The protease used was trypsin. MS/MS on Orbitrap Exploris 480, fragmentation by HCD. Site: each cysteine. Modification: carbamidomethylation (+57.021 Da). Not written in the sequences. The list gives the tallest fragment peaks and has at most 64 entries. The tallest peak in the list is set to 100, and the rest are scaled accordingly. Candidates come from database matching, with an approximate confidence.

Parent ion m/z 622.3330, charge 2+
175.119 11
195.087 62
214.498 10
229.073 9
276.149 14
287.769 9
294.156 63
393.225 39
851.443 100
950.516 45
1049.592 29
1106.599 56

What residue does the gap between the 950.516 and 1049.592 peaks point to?
Observed difference: 99.076. Matching residue: valine (V). Residue mass: 99.068.

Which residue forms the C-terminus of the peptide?
It is arginine (R).

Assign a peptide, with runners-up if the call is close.
* HGVVPLATYMR	99%

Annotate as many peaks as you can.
{"175.119": "y1", "195.087": "b2", "276.149": "b3-H2O", "294.156": "b3", "393.225": "b4", "851.443": "y7", "950.516": "y8", "1049.592": "y9", "1106.599": "y10"}

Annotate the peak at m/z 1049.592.
At m/z 1049.592: y9, corresponding to the last 9 residues (VVPLATYMR), charge 1+.

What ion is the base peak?
That peak, m/z 851.443, is y7: the last 7 residues (PLATYMR), charge 1+.